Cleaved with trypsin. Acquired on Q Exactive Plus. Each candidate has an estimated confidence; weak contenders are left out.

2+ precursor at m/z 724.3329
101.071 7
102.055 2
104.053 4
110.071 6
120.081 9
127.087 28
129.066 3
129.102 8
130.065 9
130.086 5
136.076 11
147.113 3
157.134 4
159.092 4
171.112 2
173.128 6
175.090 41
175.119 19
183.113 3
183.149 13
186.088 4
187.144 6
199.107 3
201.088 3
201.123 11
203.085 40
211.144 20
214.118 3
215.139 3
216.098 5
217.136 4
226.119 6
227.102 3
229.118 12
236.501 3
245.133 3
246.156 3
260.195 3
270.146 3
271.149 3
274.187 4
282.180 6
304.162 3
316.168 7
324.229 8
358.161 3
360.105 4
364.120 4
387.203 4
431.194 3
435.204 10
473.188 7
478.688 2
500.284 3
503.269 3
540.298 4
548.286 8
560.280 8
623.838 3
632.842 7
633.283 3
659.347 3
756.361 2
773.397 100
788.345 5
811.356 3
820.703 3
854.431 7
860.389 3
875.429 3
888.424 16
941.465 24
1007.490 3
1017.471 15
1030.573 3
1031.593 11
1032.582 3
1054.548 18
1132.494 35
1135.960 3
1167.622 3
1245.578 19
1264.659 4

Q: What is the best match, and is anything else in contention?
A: AMLDEDPQLMER
How sure: 0.99

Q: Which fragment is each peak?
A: imm Q at 101.071, imm E at 102.055, imm M at 104.053, a2 at 175.090, y1 at 175.119, int(LD-CO) at 201.123, b2 at 203.085, int(ML-CO) at 217.136, int(PQ) at 226.119, int(LD) at 229.118, int(ML) at 245.133, y2 at 304.162, b3 at 316.168, int(LDE) at 358.161, int(DED) at 360.105, y6 2+ at 387.203, b4 at 431.194, y3 at 435.204, int(LDED) at 473.188, y4 at 548.286, y6 at 773.397, y7 at 888.424, y8 at 1017.471, y9 at 1132.494, y10 at 1245.578

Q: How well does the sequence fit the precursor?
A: The m/z calculates to 724.3314, so the error is +2.0 ppm.